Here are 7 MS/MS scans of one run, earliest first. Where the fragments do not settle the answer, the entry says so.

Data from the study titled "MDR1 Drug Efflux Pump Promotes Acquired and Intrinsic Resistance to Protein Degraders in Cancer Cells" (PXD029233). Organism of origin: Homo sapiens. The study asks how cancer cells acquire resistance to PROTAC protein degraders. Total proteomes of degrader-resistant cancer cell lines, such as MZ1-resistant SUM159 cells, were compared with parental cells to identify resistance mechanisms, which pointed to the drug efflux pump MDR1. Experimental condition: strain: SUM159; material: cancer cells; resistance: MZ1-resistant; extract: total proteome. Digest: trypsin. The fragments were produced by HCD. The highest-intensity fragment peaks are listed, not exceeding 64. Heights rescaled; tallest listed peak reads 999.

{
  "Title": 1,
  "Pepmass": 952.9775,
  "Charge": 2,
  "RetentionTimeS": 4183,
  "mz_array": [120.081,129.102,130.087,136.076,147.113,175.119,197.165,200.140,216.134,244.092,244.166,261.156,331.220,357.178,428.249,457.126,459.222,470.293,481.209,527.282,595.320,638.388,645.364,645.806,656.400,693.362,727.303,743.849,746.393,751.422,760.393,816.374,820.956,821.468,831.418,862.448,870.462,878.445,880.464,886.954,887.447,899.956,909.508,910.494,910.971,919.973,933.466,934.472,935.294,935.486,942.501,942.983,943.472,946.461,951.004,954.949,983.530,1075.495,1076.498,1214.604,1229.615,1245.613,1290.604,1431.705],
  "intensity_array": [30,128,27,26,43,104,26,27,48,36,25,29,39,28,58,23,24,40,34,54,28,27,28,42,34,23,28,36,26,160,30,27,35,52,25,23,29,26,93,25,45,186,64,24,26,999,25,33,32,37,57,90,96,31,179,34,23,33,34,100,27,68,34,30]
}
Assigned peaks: y1 (175.12) | y2 (331.22) | y6 (751.42) | y7 (880.46) | b4 (481.21) | b6 (693.36) | y7-H2O (862.45) | precursor-CH4SO^2 (919.97) | immonium F (120.08)
Call: VSM[+15.9949]FVLGTGDEPPPERR with an M+2 precursor (0.80)

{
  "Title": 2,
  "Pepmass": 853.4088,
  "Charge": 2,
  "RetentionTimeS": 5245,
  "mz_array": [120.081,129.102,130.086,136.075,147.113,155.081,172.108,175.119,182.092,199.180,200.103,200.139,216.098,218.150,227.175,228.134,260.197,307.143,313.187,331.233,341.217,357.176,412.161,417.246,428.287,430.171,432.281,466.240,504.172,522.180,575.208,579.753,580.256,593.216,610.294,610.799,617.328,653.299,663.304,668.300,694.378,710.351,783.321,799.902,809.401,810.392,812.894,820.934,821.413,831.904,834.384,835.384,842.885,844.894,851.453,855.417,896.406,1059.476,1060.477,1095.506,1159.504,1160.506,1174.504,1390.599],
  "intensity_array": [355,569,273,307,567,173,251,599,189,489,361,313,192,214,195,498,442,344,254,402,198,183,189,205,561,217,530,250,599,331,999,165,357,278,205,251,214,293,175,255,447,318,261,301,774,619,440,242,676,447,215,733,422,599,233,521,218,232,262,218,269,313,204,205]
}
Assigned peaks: y1 (175.12) | y3 (417.25) | y5 (617.33) | y10^2 (610.80) | b2 (228.13) | b3 (357.18) | a2 (200.14) | precursor-NH3^2 (844.89)
Call: [+43.0058]-ALEEAM[+15.9949]EQKAELER (0.25)

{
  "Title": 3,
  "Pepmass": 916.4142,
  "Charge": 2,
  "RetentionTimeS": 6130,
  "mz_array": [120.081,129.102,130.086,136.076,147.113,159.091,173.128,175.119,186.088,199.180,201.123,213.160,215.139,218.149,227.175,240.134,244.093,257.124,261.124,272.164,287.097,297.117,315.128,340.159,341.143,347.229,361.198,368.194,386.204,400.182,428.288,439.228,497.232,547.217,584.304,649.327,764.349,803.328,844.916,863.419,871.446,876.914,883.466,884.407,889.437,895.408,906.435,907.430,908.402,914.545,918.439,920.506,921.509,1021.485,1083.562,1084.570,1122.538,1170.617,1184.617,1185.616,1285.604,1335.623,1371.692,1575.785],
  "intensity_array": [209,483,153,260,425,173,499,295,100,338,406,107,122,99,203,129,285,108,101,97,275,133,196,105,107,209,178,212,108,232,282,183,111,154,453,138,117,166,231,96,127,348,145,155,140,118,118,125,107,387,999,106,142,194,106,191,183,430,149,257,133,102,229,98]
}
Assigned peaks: y1 (147.11) | y4 (649.33) | y5 (764.35) | y6 (863.42) | y8 (1021.49) | y9 (1122.54) | y10 (1285.60) | b3 (287.10) | b4 (400.18) | b5 (547.22) | y1-H2O (129.10) | y1-NH3 (130.09) | precursor-CH4SO^2 (884.41) | immonium Y (136.08) | immonium W (159.09)
Call: [+43.0058]-GADIM[+15.9949]YTGTVDC[+57.0215]WRK (0.85)
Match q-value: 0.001

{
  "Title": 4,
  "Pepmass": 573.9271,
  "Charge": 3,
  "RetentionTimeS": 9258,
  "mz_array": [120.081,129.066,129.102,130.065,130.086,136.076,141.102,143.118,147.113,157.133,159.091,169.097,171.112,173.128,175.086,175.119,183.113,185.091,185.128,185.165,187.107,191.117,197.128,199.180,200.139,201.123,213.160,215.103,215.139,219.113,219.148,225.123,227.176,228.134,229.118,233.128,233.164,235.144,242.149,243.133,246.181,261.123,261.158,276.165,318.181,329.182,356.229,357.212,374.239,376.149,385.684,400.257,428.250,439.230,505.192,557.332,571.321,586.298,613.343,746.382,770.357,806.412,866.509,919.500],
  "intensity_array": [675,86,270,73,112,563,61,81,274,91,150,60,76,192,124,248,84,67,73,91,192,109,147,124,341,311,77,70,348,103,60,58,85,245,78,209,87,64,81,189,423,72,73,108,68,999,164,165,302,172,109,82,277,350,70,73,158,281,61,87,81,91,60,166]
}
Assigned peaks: y1 (175.12) | y2 (276.17) | y3 (439.23) | y4 (586.30) | b2 (243.13) | y5-H2O (770.36) | y5-H2O^2 (385.68) | b2-H2O (225.12) | a2 (215.14) | int. PYD (376.15) | int. PYDE (505.19) | immonium F (120.08) | immonium Y (136.08) | immonium W (159.09)
Call: ELAPYDENW[+15.9949]FYTR (0.35)

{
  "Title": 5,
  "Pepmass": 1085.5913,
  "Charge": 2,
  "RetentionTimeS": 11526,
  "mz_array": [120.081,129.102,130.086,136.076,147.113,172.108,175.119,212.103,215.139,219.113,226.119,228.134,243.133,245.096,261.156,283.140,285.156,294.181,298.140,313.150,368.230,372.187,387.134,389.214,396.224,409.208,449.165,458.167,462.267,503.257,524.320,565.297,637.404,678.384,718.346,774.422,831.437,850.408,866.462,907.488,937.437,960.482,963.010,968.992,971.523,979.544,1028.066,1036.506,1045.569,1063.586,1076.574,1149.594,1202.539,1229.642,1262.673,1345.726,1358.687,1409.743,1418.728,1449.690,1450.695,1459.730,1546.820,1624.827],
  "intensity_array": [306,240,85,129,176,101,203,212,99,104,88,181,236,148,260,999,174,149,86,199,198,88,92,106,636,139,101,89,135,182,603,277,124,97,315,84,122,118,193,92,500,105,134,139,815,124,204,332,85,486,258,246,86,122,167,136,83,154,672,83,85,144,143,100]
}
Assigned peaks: y1 (147.11) | y11 (1418.73) | y12 (1546.82) | y16^2 (971.52) | y17^2 (1028.07) | b2 (228.13) | b3 (285.16) | y1-H2O (129.10) | y1-NH3 (130.09) | y16-NH3^2 (963.01) | precursor-NH3^2 (1076.57) | int. GQP (283.14) | int. LGQP (396.22) | immonium F (120.08)
Call: NLGQPIKIRFQESEERPK with an M+1 precursor (0.55)

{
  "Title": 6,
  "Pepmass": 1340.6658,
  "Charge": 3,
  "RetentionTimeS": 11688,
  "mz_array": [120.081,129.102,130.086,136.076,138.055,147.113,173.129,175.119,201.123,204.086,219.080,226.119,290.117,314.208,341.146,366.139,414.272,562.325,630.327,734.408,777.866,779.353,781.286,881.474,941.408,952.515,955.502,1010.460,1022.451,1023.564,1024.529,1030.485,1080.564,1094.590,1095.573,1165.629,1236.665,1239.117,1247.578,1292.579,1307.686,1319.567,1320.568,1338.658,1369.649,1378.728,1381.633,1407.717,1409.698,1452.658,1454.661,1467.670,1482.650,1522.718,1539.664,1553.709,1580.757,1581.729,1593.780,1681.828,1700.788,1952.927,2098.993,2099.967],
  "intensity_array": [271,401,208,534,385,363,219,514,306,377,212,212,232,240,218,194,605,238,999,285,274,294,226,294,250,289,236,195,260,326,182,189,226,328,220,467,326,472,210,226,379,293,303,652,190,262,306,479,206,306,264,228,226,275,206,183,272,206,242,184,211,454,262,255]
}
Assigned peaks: y1 (147.11) | y5 (562.33) | y7 (734.41) | y8 (881.47) | y9 (952.52) | y10 (1023.56) | y11 (1094.59) | y12 (1165.63) | y13 (1236.67) | y14 (1307.69) | y15 (1378.73) | b2 (201.12) | b3 (314.21) | y1-H2O (129.10) | y1-NH3 (130.09) | a2 (173.13) | immonium F (120.08)
Call: TVLVTTNLAPHGGDLTEDNM[+15.9949]ETENAAAAAAAAFTASSQLK with an M+2 precursor (0.30) or TVLVTTNLAPHGGDLTEDN[+0.9840]M[+15.9949]ETENAAAAAAAAFTASSQLK with an M+1 precursor (0.25) or TVLVTTNLAPHGGDLTEDNM[+15.9949]ETEN[+0.9840]AAAAAAAAFTASSQLK with an M+1 precursor (0.25)
Either deamidation, or the instrument picked a heavier isotope.

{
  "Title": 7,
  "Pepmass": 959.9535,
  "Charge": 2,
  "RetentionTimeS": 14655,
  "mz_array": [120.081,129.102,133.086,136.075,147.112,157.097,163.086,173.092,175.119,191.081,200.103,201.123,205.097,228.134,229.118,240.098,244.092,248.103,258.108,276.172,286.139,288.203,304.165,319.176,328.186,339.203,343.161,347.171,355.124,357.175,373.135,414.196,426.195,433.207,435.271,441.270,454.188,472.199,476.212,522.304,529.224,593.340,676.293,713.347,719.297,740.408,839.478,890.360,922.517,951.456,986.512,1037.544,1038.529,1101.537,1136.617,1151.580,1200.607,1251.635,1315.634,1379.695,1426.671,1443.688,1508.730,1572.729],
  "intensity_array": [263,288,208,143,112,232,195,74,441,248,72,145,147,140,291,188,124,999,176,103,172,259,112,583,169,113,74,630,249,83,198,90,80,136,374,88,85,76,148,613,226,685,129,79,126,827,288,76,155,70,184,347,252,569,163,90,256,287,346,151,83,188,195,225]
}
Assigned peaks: y1 (175.12) | y2 (288.20) | y3 (435.27) | y4 (522.30) | y5 (593.34) | y6 (740.41) | y7 (839.48) | y8 (986.51) | y9 (1101.54) | y10 (1200.61) | y11 (1315.63) | y12 (1443.69) | y13 (1572.73) | b1 (191.08) | b2 (248.10) | b3 (347.17) | b4 (476.21) | b6 (719.30) | y8-CH4SO (922.52) | y9-CH4SO (1037.54) | y11-CH4SO (1251.64) | y12-CH4SO (1379.70) | y12-NH3 (1426.67) | y12-H2O^2 (713.35) | y13-CH4SO (1508.73) | a1 (163.09) | a3 (319.18) | int. GV-CO (129.10) | int. GV (157.10) | int. VE-CO (201.12) | int. VE (229.12) | int. EQ-H2O (240.10) | int. QD (244.09) | int. EQ (258.11) | int. GVE (286.14) | int. QDV (343.16) | int. EQD-H2O (355.12) | int. VEQ (357.18) | int. EQD (373.14) | int. GVEQ (414.20) | immonium F (120.08)
Call: [+43.0058]-FGVEQDVDM[+15.9949]VFASFIR (0.90)
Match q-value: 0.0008